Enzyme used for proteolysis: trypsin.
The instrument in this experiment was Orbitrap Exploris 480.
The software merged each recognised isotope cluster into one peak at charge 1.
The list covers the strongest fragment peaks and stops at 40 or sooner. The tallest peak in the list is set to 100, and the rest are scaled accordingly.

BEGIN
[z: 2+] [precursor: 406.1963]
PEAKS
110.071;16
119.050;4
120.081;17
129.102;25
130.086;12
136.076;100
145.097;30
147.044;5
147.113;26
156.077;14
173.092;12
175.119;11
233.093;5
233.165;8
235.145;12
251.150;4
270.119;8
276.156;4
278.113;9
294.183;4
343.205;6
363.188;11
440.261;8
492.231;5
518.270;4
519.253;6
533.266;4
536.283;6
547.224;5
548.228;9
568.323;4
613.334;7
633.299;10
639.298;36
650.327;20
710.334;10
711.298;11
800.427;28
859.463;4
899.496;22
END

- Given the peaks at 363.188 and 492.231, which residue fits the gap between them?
  Spacing 129.043 -> glutamate (E), residue mass 129.043.

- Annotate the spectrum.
  m/z 120.081: imm(F)
m/z 129.102: y1-H2O
m/z 130.086: y1-NH3
m/z 145.097: a2
m/z 147.113: y1
m/z 173.092: b2
m/z 276.156: y2
m/z 363.188: y3
m/z 492.231: y4
m/z 639.298: y5
m/z 710.334: y6

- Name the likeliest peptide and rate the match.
  TAFESEK
Conf.: confident
Other candidates: none

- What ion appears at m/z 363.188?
  Peak m/z 363.188 -> y3: the last 3 residues (SEK), charge 1+.

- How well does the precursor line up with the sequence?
  Taking 406.1953 as the calculated m/z, the error equals +2.6 ppm.